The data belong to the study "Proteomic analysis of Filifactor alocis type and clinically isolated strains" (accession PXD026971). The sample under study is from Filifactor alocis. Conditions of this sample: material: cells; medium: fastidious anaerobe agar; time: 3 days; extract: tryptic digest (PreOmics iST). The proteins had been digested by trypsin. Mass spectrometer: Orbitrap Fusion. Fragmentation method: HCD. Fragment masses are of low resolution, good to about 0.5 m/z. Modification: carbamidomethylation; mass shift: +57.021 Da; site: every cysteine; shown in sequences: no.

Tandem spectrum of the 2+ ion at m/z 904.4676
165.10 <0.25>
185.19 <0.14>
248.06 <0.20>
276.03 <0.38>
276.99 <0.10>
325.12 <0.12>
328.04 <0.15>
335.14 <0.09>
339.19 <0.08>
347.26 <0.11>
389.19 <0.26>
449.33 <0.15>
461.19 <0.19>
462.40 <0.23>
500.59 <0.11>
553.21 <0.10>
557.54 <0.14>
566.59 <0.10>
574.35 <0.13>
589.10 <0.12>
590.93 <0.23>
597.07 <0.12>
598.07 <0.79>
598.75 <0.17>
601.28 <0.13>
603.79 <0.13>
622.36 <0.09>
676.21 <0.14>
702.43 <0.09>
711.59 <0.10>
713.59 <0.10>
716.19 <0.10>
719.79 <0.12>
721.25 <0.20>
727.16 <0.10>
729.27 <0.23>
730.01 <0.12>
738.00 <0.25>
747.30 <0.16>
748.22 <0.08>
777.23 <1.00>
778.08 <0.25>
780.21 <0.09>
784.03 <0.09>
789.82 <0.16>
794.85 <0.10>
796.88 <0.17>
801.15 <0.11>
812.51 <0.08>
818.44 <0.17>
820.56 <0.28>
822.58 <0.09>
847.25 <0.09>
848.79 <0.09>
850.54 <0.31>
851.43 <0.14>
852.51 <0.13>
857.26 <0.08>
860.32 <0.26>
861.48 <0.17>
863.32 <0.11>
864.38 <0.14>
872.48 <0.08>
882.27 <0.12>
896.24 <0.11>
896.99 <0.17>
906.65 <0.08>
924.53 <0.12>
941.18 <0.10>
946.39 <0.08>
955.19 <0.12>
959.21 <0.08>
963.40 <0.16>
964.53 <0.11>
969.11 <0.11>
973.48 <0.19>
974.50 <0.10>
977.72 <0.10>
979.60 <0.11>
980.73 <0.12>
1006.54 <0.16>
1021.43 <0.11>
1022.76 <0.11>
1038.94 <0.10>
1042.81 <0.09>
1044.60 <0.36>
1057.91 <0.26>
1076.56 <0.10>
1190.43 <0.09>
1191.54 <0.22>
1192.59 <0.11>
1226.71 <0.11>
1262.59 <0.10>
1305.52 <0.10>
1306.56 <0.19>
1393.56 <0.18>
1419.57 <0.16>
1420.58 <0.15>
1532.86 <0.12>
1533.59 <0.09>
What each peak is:
347.26	y(3) +VTK
461.19	y(4) +N
574.35	y(5) +I
721.25	y(6) +F
850.54	y(7) +E
963.40	y(8) +L
1076.56	y(9) +L
1305.52	y(11) +DN
1419.57	y(12) +N
1532.86	y(13) +I
276.03	b(2) +M(+15.99)Q
389.19	b(3) +I
248.06	y(2) or a(2)
851.43	y(7) isotope
964.53	y(8) isotope
1420.58	y(12) isotope
Peptide matches:
  M(+15.99)QINDNLLEFINVTK (near certain, 99%)
Modifications: oxidation on M1; Molecular formula: C79H130N20O26S; Calculated mass: 1806.9186 Da; Precursor error: +1.1 ppm; Intensity explained: 18%; Bond coverage: 10 of 14; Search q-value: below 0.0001; Source protein: ABC transporter, ATP-binding protein (HMPREF0389_01510, D6GTS1); Residues: 1-15; Stretches of unproven order: M1-Q2, D5-N6, V13-K15